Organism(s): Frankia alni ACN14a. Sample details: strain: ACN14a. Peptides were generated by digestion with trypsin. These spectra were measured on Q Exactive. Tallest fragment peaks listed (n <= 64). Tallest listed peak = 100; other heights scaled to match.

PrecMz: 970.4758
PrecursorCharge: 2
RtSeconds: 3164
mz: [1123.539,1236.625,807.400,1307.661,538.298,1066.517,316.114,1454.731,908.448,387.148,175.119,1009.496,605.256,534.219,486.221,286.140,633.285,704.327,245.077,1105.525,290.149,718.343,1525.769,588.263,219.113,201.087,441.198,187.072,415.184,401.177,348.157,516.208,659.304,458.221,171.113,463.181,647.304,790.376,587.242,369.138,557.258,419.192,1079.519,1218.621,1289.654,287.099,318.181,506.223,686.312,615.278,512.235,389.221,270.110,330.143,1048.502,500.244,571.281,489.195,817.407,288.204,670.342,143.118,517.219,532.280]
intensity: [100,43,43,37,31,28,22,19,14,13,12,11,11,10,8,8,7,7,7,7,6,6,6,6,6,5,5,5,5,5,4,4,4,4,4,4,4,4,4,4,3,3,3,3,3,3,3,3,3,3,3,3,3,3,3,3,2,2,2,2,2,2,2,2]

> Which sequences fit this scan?
VADEAFALGGTTPGDSYLR (99%)

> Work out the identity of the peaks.
y1 = 175.119; y2 = 288.204; y4 = 538.298; y7 = 807.400; y8 = 908.448; y9 = 1009.496; y10 = 1066.517; y11 = 1123.539; y12 = 1236.625; y13 = 1307.661; y14 = 1454.731; y15 = 1525.769; b2 = 171.113; b3 = 286.140; b4 = 415.184; b5 = 486.221; b6 = 633.285; b7 = 704.327; b8 = 817.407; y7-NH3 = 790.376; y10-H2O = 1048.502; y11-H2O = 1105.525; y12-H2O = 1218.621; y13-H2O = 1289.654; b6-H2O = 615.278; b7-H2O = 686.312; a2 = 143.118; internal-AD = 187.072; internal-EA = 201.087; internal-AF = 219.113; internal-DE = 245.077; internal-PGD = 270.110; internal-AFA = 290.149; internal-ADE = 316.114; internal-EAF-H2O = 330.143; internal-EAF = 348.157; internal-FALG = 389.221; internal-EAFA = 419.192; internal-DEAF = 463.181

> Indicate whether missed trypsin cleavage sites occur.
No site was missed.

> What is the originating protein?
biotin carboxylase (accC, Q0RRE8), residues 43 to 61.

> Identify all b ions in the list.
b2, b3, b4, b5, b6, b7 and b8.

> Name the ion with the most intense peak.
m/z 1123.539 is identified as y11, representing the last 11 residues (GGTTPGDSYLR), charge 1+.